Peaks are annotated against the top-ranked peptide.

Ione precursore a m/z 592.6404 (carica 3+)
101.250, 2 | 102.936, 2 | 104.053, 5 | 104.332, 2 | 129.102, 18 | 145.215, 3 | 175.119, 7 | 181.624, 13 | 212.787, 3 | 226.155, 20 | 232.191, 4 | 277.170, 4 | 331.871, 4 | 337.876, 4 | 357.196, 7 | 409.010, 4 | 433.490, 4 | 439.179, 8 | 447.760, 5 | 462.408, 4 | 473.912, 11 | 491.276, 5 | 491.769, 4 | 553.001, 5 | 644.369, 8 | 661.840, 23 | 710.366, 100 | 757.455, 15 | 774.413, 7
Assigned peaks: 710.37 is y12^2 | 661.84 is y11^2 | 226.16 is int PK | 757.46 is y6 | 473.91 is y12^3 | 644.37 is y5 | 439.18 is int PPED | 357.20 is b3 | 175.12 is y1 | 774.41 is y13^2 | 491.28 is y8^2 | 104.05 is imm M | 447.76 is y7^2
Peptide call: MPKPPEDSHLEQIVR (0.99)
Bonds covered: 8 of 14; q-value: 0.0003; Stretches of unproven order: M1-P2, P5-D7, E11-V14

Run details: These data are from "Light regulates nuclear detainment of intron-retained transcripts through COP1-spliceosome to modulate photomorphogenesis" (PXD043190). The sample was taken from Arabidopsis thaliana. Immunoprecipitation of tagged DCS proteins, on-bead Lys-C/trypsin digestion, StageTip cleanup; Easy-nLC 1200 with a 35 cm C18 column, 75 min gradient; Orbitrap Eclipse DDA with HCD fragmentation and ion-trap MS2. Experimental condition: genotype: DCS2 overexpression (YFP tag); treatment: immunoprecipitation bait DCS2 (YFP tag). For digestion, trypsin was used. Note that fragmentation was by HCD.